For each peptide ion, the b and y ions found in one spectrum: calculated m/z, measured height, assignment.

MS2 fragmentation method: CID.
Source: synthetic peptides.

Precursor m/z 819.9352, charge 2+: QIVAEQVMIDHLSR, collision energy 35
<pre>
262.151 <55> <y2>
341.218 <111> <b3>
375.235 <166> <y3>
412.255 <111> <b4>
512.294 <611> <y4>
541.298 <111> <b5>
549.790 <55> <y9^2>
614.311 <111> <y10^2>
627.321 <888> <y5>
632.821 <55> <b11^2>
649.830 <278> <y11^2>
669.357 <111> <b6>
689.363 <111> <b12^2>
699.364 <666> <y12^2>
740.405 <555> <y6>
755.906 <389> <y13^2>
768.425 <166> <b7>
871.445 <999> <y7>
899.466 <166> <b8>
970.514 <500> <y8>
1012.550 <222> <b9>
1098.572 <444> <y9>
1127.577 <111> <b10>
1227.615 <278> <y10>
1264.635 <55> <b11>
1298.652 <389> <y11>
1377.719 <166> <b12>
1397.721 <278> <y12>
1464.752 <111> <b13>
1510.805 <55> <y13>
</pre>

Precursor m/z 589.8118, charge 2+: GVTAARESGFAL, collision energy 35
<pre>
203.139 <80> <y2>
258.145 <20> <b3>
329.182 <20> <b4>
343.185 <10> <b7^2>
350.207 <30> <y3>
386.701 <30> <b8^2>
400.219 <30> <b5>
407.229 <40> <y4>
461.243 <20> <y9^2>
488.746 <180> <b10^2>
494.261 <40> <y5>
511.767 <190> <y10^2>
524.265 <999> <b11^2>
556.320 <50> <b6>
561.301 <70> <y11^2>
623.304 <30> <y6>
685.363 <50> <b7>
772.395 <160> <b8>
779.405 <50> <y7>
829.416 <80> <b9>
850.442 <70> <y8>
921.479 <40> <y9>
976.485 <290> <b10>
1022.527 <30> <y10>
1047.522 <70> <b11>
</pre>

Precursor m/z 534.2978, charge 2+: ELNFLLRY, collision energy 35
<pre>
182.081 <200> <y1>
243.134 <70> <b2>
338.182 <999> <y2>
357.177 <60> <b3>
413.235 <100> <y6^2>
443.761 <200> <b7^2>
451.266 <889> <y3>
504.245 <90> <b4>
564.350 <879> <y4>
617.329 <90> <b5>
711.419 <240> <y5>
730.413 <70> <b6>
825.462 <300> <y6>
886.515 <230> <b7>
</pre>

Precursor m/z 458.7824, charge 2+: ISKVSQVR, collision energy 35
<pre>
175.119 <80> <y1>
201.123 <50> <b2>
258.163 <20> <b5^2>
274.187 <40> <y2>
329.218 <190> <b3>
358.724 <999> <y6^2>
371.727 <10> <b7^2>
402.246 <809> <y3>
428.287 <380> <b4>
489.278 <879> <y4>
515.319 <40> <b5>
588.346 <919> <y5>
643.377 <20> <b6>
716.441 <180> <y6>
742.446 <50> <b7>
803.473 <80> <y7>
</pre>

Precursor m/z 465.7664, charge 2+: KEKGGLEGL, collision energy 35
<pre>
189.123 <368> <y2>
222.134 <53> <b4^2>
258.145 <53> <b2>
307.187 <53> <b6^2>
318.166 <105> <y3>
371.708 <579> <b7^2>
386.240 <263> <b3>
400.219 <368> <b8^2>
401.719 <105> <y8^2>
443.261 <368> <b4>
545.293 <105> <y6>
613.367 <368> <b6>
673.388 <473> <y7>
742.409 <579> <b7>
799.431 <105> <b8>
802.430 <999> <y8>
</pre>

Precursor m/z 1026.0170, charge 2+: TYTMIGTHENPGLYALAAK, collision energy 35
<pre>
366.166 <40> <b3>
402.271 <50> <y4>
473.308 <80> <y5>
497.206 <30> <b4>
574.756 <30> <b10^2>
610.291 <30> <b5>
636.372 <140> <y6>
642.341 <60> <y12^2>
651.793 <20> <b12^2>
667.312 <10> <b6>
692.865 <50> <y13^2>
708.335 <60> <b13^2>
721.375 <120> <y14^2>
749.456 <40> <y7>
768.360 <30> <b7>
777.917 <200> <y15^2>
789.867 <90> <b14^2>
806.477 <80> <y8>
825.385 <190> <b15^2>
843.438 <170> <y16^2>
881.927 <80> <b16^2>
893.961 <320> <y17^2>
903.530 <739> <y9>
905.419 <160> <b8>
917.446 <70> <b17^2>
952.964 <40> <b18^2>
975.493 <20> <y18^2>
1017.573 <240> <y10>
1034.461 <140> <b9>
1146.615 <450> <y11>
1148.504 <619> <b10>
1245.557 <30> <b11>
1283.674 <589> <y12>
1302.578 <60> <b12>
1384.722 <230> <y13>
1415.662 <240> <b13>
1441.743 <999> <y14>
1554.828 <150> <y15>
1578.726 <160> <b14>
1649.763 <150> <b15>
1685.868 <30> <y16>
1762.847 <220> <b16>
1786.916 <20> <y17>
1833.884 <160> <b17>
1904.921 <70> <b18>
</pre>

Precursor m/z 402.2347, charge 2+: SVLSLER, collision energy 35
<pre>
175.119 <10> <y1>
187.108 <320> <b2>
300.192 <120> <b3>
304.162 <40> <y2>
309.184 <100> <y5^2>
387.224 <40> <b4>
417.246 <50> <y3>
504.278 <230> <y4>
617.362 <999> <y5>
629.350 <10> <b6>
</pre>